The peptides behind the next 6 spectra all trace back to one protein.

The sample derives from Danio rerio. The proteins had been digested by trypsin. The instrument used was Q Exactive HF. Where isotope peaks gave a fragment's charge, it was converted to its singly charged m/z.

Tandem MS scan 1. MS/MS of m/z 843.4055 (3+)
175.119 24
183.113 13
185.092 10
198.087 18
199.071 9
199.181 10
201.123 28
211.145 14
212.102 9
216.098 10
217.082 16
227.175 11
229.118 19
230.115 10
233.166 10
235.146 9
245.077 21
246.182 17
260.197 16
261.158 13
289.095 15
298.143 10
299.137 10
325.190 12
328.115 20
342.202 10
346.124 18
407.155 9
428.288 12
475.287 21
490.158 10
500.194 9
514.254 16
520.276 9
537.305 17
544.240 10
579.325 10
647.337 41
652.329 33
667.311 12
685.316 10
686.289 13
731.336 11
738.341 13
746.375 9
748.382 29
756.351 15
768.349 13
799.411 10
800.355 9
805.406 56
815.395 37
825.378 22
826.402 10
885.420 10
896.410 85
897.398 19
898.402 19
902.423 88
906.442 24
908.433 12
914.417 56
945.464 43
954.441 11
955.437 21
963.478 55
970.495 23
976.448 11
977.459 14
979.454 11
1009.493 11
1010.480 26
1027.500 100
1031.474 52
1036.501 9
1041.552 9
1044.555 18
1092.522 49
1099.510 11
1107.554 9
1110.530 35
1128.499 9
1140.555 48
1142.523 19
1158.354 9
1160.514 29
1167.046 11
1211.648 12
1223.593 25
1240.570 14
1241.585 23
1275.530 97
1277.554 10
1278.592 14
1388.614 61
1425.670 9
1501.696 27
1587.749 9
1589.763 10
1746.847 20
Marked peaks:
199.071,internal ES-18
199.181,internal IL-28
201.123,internal LD-28
211.145,internal PL
212.102,b2
217.082,internal ES
227.175,internal IL
229.118,internal LD
230.115,internal ASA
245.077,internal DE
246.182,y2
325.190,b3
328.115,internal EES-18
342.202,internal LLD
346.124,internal EES
407.155,internal YDQ
520.276,y4-17
537.305,y4
652.329,y5
667.311,b7-18
685.316,b7
686.289,y11-17^2
738.341,b8-18
756.351,b8
815.395,y6
825.378,b9-18
896.410,b10-18
897.398,b10-17
898.402,b10-17 13C
902.423,y7
914.417,b10
1009.493,y18^2
1010.480,b11-17
1027.500,b11
1031.474,y8
1160.514,y9
1275.530,y10
1388.614,y11
1501.696,y12
Shortlist:
1) NPLGESSASAILLDEESYDQYVK (confidence 99%)

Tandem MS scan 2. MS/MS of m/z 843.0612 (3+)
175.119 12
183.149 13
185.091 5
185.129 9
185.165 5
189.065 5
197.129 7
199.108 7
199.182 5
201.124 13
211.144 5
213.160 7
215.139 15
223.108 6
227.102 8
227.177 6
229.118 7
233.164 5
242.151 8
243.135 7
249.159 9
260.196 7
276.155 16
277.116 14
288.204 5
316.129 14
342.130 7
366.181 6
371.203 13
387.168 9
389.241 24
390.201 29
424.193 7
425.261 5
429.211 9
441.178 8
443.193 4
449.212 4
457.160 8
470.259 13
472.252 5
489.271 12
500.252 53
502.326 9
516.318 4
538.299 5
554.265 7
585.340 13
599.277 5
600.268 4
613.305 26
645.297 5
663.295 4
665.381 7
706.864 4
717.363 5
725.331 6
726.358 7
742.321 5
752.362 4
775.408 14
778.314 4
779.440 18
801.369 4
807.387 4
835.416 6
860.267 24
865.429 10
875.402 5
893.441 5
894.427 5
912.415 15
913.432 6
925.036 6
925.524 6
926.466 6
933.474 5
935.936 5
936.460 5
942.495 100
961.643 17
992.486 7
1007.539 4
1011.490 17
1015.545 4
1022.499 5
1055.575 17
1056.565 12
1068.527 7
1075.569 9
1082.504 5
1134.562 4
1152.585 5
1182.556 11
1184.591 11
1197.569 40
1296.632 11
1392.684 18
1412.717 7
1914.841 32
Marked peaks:
185.129,b2
276.155,y2
342.130,internal PED
371.203,b3
387.168,internal AWE
389.241,y3
429.211,internal WEI
441.178,internal YNY
457.160,internal PEDD
472.252,a4
500.252,b4
502.326,y4
554.265,internal IYNY
665.381,y5
779.440,y6
936.460,b8-18
942.495,y7
1055.575,y8
1914.841,y16
Shortlist:
1) LAWEIPEDDGGC[Carbamidomethyl]EIYNYIIEK (confidence 99%)

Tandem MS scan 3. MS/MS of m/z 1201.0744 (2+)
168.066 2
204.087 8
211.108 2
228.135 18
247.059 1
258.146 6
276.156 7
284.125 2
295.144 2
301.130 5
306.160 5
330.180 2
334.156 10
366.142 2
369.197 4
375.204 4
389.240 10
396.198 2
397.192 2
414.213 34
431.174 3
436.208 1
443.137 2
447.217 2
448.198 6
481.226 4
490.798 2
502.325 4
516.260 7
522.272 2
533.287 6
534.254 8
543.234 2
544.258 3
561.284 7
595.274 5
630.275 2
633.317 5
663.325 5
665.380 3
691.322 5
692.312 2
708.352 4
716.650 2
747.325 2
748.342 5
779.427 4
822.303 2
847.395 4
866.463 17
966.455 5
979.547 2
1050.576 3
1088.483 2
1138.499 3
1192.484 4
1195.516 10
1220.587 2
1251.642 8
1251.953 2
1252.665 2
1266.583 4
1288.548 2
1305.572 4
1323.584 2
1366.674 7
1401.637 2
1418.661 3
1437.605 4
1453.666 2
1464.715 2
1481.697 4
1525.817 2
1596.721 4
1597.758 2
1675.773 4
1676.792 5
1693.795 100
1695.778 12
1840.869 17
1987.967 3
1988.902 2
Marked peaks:
211.108,b2-17
228.135,b2
258.146,y2-18
276.156,y2
295.144,internal FF
301.130,internal NW
306.160,internal WF-28
334.156,internal WF
389.240,y3
396.198,b3-18
397.192,b3-17
414.213,b3
448.198,internal NWF
481.226,internal WFF
502.325,y4
533.287,a4
544.258,b4-17
561.284,b4
665.380,y5
691.322,b5-17
708.352,b5
779.427,y6
847.395,y16^2
866.463,y7
979.547,y8
1050.576,y9
1251.642,y12
1366.674,y13
1481.697,y14
1596.721,y15
1675.773,y16-18
1676.792,y16-17
1693.795,y16
1840.869,y17
1987.967,y18
Shortlist:
1) LNWFFPDDDGGSAISNYIIEK (confidence 99%)

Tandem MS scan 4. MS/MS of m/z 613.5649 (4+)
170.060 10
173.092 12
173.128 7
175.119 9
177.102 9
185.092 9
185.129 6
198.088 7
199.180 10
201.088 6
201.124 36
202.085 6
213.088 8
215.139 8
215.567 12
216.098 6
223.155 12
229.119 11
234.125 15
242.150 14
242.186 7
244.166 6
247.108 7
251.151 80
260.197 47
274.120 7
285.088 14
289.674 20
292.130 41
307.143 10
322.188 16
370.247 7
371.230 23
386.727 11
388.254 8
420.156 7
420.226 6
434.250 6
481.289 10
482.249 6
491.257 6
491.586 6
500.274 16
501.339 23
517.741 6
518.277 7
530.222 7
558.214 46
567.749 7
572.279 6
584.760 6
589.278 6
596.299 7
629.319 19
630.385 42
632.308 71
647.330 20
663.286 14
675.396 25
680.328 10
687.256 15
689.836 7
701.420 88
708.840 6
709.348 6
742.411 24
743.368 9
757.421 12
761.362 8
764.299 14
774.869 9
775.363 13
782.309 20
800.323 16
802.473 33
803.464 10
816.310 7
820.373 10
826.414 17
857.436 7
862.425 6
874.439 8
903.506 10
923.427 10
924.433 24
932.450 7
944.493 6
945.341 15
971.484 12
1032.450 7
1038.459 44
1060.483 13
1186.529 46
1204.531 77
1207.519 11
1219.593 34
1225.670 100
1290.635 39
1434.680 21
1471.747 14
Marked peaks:
198.088,internal ASG-18
216.098,internal ASG
223.155,a2
242.186,y2-18
251.151,b2
260.197,y2
322.188,b3
370.247,y3-18
371.230,y3-17
388.254,y3
482.249,b9^2
500.274,y9-18^2
501.339,y4
630.385,y5
680.328,b14-18^2
701.420,y6
708.840,b15-18^2
709.348,b15-17^2
774.869,b16^2
775.363,b16^2 13C
802.473,y7
826.414,b8
903.506,y8
971.484,y19-17^2
1219.593,b12
1290.635,b13
1434.680,b15
1471.747,y15-17
Shortlist:
1) LHAGNYGIHAANASGNTTAEIQLK (confidence 99%)

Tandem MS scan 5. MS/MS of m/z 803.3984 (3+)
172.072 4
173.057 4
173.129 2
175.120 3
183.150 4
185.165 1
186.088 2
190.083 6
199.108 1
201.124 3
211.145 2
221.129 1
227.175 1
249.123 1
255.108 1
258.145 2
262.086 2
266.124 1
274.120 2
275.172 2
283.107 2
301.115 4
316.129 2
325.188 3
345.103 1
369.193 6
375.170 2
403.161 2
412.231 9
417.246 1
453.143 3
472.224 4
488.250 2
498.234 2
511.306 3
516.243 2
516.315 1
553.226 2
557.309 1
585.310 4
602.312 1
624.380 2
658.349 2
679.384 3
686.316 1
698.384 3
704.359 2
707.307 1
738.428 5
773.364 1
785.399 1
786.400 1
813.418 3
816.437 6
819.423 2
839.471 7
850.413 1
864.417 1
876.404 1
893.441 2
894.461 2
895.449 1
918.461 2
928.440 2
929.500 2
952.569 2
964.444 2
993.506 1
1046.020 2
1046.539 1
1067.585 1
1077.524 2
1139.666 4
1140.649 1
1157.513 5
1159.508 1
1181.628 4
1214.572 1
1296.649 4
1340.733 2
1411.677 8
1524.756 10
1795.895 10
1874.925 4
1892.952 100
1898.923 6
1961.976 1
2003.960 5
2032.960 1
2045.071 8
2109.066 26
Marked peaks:
173.057,internal DG
173.129,a2
175.120,y1
183.150,internal PI-28
201.124,b2
211.145,internal PI
227.175,internal IL
274.120,internal SW
316.129,internal WE
369.193,b3-18
403.161,internal SWE
417.246,y3
488.250,a4
498.234,b4-18
516.243,b4
516.315,y4
553.226,internal PPEND
679.384,y5
785.399,y14^2
816.437,y6
1139.666,y9
1340.733,y12
1795.895,y16
1874.925,y17-18
1892.952,y17
Shortlist:
1) ISWEPPENDGGSPILHYVLER (confidence 99%)

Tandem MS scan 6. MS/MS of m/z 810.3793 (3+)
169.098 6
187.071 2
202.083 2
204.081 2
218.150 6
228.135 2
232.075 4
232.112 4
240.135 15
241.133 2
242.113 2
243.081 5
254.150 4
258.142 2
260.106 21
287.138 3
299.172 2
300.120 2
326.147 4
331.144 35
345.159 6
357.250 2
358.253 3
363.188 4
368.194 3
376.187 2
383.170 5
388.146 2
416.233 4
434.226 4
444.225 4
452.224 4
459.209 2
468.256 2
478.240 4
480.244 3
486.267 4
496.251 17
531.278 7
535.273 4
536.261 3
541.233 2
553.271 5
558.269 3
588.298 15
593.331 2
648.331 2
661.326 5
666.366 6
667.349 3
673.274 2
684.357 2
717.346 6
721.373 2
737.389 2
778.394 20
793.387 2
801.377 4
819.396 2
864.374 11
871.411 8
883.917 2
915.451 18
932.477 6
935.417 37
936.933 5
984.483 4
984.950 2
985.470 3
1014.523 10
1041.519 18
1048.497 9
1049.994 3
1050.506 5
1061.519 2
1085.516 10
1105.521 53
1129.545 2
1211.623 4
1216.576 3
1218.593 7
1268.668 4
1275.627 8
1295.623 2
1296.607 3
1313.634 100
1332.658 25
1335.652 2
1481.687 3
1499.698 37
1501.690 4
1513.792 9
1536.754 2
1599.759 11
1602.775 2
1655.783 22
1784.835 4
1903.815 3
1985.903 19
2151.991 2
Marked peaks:
187.071,internal EG
202.083,internal NS
204.081,internal C[Carbamidomethyl]A-28
228.135,internal IN
232.075,internal C[Carbamidomethyl]A
232.112,a2
258.142,y2-18
260.106,b2
299.172,internal AIN
300.120,internal PSD
331.144,b3
345.159,internal C[Carbamidomethyl]AI
363.188,y3
388.146,internal NSEG
416.233,a4
434.226,y4
444.225,b4
535.273,y5
558.269,b5
721.373,y7
778.394,y8
819.396,y17-18^2
883.917,y18-18^2
915.451,y9
984.950,y20-17^2
1014.523,y10
1049.994,y21^2
1085.516,y22^2
1129.545,y11
1216.576,y12
1295.623,y13-18
1296.607,y13-17
1313.634,y13
1481.687,y15-18
1499.698,y15
1655.783,y17
1784.835,y18
1985.903,y20
2151.991,y22-18
Shortlist:
1) VC[Carbamidomethyl]AINSEGVGEPSDVHGSVTASEK (confidence 99%)

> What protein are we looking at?
Titin isoform X1 (ttn.1, A0AC58GHJ4).